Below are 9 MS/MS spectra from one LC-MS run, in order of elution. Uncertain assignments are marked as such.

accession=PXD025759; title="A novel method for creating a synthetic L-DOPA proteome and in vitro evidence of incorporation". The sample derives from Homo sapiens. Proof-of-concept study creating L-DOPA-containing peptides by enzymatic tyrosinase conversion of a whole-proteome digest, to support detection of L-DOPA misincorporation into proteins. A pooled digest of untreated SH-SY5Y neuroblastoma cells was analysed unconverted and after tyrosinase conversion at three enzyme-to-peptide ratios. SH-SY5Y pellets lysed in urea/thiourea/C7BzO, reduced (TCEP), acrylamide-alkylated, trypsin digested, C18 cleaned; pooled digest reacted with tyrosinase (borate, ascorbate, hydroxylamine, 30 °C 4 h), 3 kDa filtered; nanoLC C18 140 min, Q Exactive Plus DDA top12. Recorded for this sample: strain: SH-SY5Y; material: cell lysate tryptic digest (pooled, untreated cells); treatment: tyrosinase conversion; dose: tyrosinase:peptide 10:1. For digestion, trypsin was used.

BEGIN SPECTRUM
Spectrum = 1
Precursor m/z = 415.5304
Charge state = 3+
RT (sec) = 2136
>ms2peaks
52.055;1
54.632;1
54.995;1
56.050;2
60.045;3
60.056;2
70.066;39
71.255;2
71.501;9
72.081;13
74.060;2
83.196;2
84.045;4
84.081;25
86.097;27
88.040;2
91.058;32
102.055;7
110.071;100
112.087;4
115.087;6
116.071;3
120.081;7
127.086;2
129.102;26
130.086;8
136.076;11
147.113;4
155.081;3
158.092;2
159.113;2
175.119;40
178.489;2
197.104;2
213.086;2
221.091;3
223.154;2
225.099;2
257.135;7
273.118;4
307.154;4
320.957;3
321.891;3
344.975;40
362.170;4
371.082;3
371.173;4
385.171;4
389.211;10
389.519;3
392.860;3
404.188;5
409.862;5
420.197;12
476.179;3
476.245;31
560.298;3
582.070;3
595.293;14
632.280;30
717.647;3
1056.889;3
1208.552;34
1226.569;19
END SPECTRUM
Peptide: [Carbamyl]-GRYPDHSVDR
Match confidence: 0.65
Precursor neutral mass: 1243.569 Da
What each peak is: 110.07 -> immonium H; 175.12 -> y1; 70.07 -> immonium P; 476.25 -> y4; 632.28 -> b5; 595.29 -> y5-H2O; 72.08 -> immonium V; 420.20 -> b3; 136.08 -> immonium Y; 389.21 -> y3; 257.14 -> b2; 404.19 -> y7-H2O^2; 273.12 -> y2-NH3; 307.15 -> y5^2; 112.09 -> immonium R-NH3; 385.17 -> b6^2; 60.05 -> immonium S; 225.10 -> internal HS; 158.09 -> y1-NH3; 197.10 -> internal HS-CO; 213.09 -> internal PD; 88.04 -> immonium D

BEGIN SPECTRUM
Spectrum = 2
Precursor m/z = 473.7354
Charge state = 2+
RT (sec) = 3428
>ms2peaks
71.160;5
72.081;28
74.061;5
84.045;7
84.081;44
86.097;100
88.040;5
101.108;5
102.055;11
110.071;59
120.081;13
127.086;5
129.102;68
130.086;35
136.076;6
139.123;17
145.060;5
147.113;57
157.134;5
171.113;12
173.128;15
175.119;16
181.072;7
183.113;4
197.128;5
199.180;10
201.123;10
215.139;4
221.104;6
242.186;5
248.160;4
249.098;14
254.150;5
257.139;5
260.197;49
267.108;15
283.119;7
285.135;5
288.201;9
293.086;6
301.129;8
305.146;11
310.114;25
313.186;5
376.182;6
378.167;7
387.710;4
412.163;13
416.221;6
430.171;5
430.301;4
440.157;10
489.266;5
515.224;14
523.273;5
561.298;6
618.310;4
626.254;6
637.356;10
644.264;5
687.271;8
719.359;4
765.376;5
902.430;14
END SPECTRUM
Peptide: [Carbamyl]-EHYVDLK
Match confidence: 0.35
Precursor neutral mass: 945.456 Da
What each peak is: 86.10 -> immonium L/I; 129.10 -> y1-H2O; 110.07 -> immonium H; 147.11 -> y1; 260.20 -> y2; 84.08 -> immonium K-NH3; 130.09 -> y1-NH3; 72.08 -> immonium V; 310.11 -> b2; 515.22 -> internal HYVD; 102.06 -> immonium E; 637.36 -> y5; 687.27 -> b5; 301.13 -> internal HY; 84.05 -> immonium E-H2O; 378.17 -> internal YVD; 136.08 -> immonium Y; 242.19 -> y2-H2O; 145.06 -> a1; 88.04 -> immonium D; 101.11 -> immonium K; 387.71 -> y6^2

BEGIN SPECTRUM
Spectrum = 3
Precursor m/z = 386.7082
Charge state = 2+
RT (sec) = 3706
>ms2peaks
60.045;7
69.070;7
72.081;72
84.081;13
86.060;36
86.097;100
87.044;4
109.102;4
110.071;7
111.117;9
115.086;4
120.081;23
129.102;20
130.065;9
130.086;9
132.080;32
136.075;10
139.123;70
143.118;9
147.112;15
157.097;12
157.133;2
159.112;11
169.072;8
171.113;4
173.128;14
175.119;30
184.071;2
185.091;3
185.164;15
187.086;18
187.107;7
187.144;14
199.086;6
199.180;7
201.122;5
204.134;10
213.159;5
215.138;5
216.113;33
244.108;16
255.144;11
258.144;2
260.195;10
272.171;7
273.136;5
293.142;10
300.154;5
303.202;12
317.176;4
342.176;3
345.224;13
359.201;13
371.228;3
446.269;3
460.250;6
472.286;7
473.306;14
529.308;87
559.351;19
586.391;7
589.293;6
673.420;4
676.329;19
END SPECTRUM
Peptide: GWGISPR
Match confidence: 0.99
Theoretical neutral mass: 771.4028 Da | Precursor neutral mass: 771.402 Da | Residues the ladder does not order: G1-W2
What each peak is: 86.10 -> immonium L/I; 529.31 -> y5; 216.11 -> a2; 175.12 -> y1; 244.11 -> b2; 359.20 -> y3; 255.14 -> y2-NH3; 60.05 -> immonium S; 272.17 -> y2; 472.29 -> y4; 273.14 -> a3; 342.18 -> y3-NH3; 258.14 -> internal GIS

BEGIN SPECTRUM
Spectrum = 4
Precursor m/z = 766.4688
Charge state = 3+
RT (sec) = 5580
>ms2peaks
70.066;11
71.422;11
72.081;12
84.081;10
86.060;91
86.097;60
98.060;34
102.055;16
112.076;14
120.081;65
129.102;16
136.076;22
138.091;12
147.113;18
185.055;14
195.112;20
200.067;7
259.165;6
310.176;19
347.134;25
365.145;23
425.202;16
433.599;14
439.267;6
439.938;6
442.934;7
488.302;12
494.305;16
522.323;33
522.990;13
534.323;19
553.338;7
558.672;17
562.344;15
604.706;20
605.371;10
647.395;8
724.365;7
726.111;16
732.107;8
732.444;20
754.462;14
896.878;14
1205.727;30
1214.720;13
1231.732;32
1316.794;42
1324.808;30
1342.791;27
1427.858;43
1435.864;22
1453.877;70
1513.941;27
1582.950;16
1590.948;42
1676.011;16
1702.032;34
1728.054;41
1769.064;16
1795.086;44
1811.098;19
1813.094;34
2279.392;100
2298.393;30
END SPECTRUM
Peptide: SPPTPTGLVHLVVVAAKKLVNR isolated at M+1
Match confidence: 0.30
Other candidates: PGLSLRSTFLAQFLLVLHRK isolated at M+1 - 0.10
Another sequence also explains some of the peaks.
Precursor neutral mass: 2296.385 Da (M+1 peak)
What each peak is, assuming the first: 86.10 -> immonium L/I; 72.08 -> immonium V; 70.07 -> immonium P; 84.08 -> immonium K-NH3

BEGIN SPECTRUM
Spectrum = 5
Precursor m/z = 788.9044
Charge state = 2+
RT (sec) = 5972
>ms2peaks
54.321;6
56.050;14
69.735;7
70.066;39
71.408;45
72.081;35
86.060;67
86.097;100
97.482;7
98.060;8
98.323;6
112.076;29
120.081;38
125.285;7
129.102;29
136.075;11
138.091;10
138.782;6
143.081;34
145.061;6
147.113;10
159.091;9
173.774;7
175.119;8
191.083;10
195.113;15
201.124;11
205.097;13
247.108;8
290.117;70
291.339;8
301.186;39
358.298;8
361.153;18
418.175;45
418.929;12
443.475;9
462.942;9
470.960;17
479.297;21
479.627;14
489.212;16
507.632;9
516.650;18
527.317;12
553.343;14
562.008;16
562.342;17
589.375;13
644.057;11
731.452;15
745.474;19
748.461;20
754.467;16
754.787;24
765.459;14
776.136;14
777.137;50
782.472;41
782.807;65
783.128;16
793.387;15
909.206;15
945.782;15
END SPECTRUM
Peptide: [Carbamyl]-VM[Oxidation]AGALEGDLFIGPK
Match confidence: 0.45
Other candidates: [Carbamyl]-VM[Oxidation]AGALEGDIFIGPK - 0.45
The sequence fits with Ile and with Leu.
Precursor neutral mass: 1575.794 Da
What each peak is, assuming the first: 86.10 -> immonium L/I; 290.12 -> b2; 418.18 -> b4; 301.19 -> y3; 70.07 -> immonium P; 120.08 -> immonium F; 72.08 -> immonium V; 143.08 -> b1; 129.10 -> y1-H2O; 361.15 -> b3; 489.21 -> b5; 147.11 -> y1

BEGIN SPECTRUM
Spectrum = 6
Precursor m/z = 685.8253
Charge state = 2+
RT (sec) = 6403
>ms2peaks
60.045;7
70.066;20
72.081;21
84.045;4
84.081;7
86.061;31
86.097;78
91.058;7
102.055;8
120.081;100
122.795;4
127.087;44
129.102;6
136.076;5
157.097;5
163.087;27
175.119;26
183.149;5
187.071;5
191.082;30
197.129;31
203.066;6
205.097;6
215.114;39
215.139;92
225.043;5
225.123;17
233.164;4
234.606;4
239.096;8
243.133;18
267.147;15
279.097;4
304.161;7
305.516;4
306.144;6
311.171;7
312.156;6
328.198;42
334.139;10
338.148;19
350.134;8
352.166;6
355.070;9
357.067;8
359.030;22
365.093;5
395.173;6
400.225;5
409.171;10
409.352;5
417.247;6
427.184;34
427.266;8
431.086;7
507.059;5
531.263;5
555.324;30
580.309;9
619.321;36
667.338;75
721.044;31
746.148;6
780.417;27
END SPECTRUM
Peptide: [Carbamyl]-FFGEIDPSLM[Oxidation]R
Match confidence: 0.25
Precursor neutral mass: 1369.636 Da
What each peak is: 120.08 -> immonium F; 86.10 -> immonium L/I; 619.32 -> y5; 191.08 -> b1; 555.32 -> y5-CH4SO; 163.09 -> a1; 175.12 -> y1; 70.07 -> immonium P; 338.15 -> b2; 334.14 -> internal FGE; 102.06 -> immonium E; 60.05 -> immonium S; 395.17 -> b3; 84.05 -> immonium E-H2O

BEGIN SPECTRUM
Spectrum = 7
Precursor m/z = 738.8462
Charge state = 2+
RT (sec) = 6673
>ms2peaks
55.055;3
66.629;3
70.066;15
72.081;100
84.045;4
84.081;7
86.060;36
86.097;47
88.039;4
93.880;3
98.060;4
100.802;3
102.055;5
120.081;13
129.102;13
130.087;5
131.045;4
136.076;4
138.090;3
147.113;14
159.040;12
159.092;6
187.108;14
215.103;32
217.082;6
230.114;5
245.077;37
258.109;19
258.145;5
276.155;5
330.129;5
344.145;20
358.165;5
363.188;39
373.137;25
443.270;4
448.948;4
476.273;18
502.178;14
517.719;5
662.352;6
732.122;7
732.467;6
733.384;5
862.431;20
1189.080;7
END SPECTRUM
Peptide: [Carbamyl]-DVDEIEAWISEK
Match confidence: 0.90
Theoretical neutral mass: 1475.6780 Da | Precursor neutral mass: 1475.678 Da | Residues the ladder does not order: none
What each peak is: 72.08 -> immonium V; 86.10 -> immonium L/I; 363.19 -> y3; 245.08 -> internal DE; 215.10 -> internal VD; 373.14 -> b3; 862.43 -> y7; 344.15 -> internal VDE; 258.11 -> b2; 476.27 -> y4; 187.11 -> internal VD-CO; 502.18 -> b4; 147.11 -> y1; 129.10 -> y1-H2O; 159.04 -> b1; 84.08 -> immonium K-NH3; 662.35 -> y5; 217.08 -> internal SE; 159.09 -> immonium W; 733.38 -> y6; 276.16 -> y2; 230.11 -> a2; 130.09 -> y1-NH3; 258.15 -> y2-H2O; 102.06 -> immonium E; 88.04 -> immonium D; 84.05 -> immonium E-H2O; 131.05 -> a1

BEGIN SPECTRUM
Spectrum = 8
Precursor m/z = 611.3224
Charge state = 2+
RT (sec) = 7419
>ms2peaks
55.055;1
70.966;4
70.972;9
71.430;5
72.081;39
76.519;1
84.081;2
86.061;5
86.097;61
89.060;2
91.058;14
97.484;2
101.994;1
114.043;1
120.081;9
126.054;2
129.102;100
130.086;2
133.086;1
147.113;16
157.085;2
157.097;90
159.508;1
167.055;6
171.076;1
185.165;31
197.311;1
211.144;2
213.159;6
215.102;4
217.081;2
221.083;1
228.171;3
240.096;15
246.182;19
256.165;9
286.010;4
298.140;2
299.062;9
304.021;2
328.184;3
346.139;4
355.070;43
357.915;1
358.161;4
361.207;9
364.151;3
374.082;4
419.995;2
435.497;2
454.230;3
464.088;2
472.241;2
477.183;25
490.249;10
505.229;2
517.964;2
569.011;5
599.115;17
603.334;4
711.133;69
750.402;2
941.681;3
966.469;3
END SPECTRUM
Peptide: [Carbamyl]-LVDTFLEDVK
Match confidence: 0.90
Theoretical neutral mass: 1220.6289 Da | Precursor neutral mass: 1220.630 Da | Residues the ladder does not order: D3-T4
What each peak is: 129.10 -> a1; 157.10 -> b1; 86.10 -> immonium L/I; 72.08 -> immonium V; 246.18 -> y2; 147.11 -> y1; 490.25 -> y4; 256.17 -> b2; 361.21 -> y3; 120.08 -> immonium F; 346.14 -> internal DTF-H2O; 358.16 -> internal LED; 603.33 -> y5; 215.10 -> internal VD; 228.17 -> a2; 966.47 -> y8; 364.15 -> internal DTF; 454.23 -> b4-H2O; 472.24 -> b4; 217.08 -> internal DT; 750.40 -> y6; 505.23 -> internal FLED; 84.08 -> immonium K-NH3; 130.09 -> y1-NH3

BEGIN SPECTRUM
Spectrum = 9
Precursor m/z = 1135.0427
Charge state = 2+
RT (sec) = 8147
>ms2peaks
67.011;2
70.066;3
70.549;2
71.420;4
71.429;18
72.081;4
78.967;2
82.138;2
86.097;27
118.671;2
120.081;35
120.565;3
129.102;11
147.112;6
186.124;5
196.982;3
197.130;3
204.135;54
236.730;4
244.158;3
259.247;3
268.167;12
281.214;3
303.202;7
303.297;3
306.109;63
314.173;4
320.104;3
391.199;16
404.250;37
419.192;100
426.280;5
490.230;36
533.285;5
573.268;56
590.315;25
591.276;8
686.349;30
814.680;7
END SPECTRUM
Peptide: [Carbamyl]-DFIATLEAEAFDDVVGETVGK
Match confidence: 0.90
Theoretical neutral mass: 2268.0798 Da | Precursor neutral mass: 2268.071 Da | Residues the ladder does not order: D1-F2, L6-V15, G16-E17
What each peak is: 419.19 -> b3; 306.11 -> b2; 573.27 -> b5-H2O; 204.14 -> y2; 404.25 -> y4; 490.23 -> b4; 120.08 -> immonium F; 686.35 -> b6-H2O; 86.10 -> immonium L/I; 590.32 -> y6; 391.20 -> a3; 129.10 -> y1-H2O; 591.28 -> b5; 303.20 -> y3; 147.11 -> y1; 186.12 -> y2-H2O; 72.08 -> immonium V; 314.17 -> internal LEA